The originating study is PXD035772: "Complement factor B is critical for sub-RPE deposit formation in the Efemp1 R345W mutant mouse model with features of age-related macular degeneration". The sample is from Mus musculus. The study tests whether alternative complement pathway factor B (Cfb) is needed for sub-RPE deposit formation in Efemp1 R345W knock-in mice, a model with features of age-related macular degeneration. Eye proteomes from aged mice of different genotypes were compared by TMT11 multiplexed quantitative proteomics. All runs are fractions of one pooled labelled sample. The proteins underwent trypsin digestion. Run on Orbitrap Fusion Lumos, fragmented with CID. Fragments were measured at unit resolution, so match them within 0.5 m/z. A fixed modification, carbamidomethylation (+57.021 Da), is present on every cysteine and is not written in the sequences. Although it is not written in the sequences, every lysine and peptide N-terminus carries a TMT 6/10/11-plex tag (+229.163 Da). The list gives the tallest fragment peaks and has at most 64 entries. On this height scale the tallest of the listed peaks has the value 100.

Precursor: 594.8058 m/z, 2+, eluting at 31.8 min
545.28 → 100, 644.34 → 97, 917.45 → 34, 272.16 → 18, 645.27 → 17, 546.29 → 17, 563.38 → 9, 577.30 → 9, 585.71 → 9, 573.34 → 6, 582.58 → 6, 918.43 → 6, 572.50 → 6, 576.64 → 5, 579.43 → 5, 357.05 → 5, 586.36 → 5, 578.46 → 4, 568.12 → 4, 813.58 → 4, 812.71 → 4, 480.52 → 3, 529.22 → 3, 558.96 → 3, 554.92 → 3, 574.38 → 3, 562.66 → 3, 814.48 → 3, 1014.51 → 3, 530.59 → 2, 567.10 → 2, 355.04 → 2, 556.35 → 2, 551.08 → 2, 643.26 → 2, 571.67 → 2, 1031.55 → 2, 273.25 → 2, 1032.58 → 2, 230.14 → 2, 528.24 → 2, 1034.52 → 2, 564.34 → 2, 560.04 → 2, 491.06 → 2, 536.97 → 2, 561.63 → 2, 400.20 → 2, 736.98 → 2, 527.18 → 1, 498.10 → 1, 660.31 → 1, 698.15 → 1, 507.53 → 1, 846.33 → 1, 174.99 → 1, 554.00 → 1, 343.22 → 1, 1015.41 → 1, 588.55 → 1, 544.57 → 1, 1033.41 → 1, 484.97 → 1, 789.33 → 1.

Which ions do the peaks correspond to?
y5+	545.28
b3+	529.22
b4+	644.34
b8+	1014.51
y6-NH3+	643.26
precursor-H2O++	585.71
y5+ iso1	546.29
b4+ iso1	645.27
b8+ iso1	1015.41

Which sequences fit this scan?
LGEDPGSER
Confidence: 95%

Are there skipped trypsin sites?
It has none.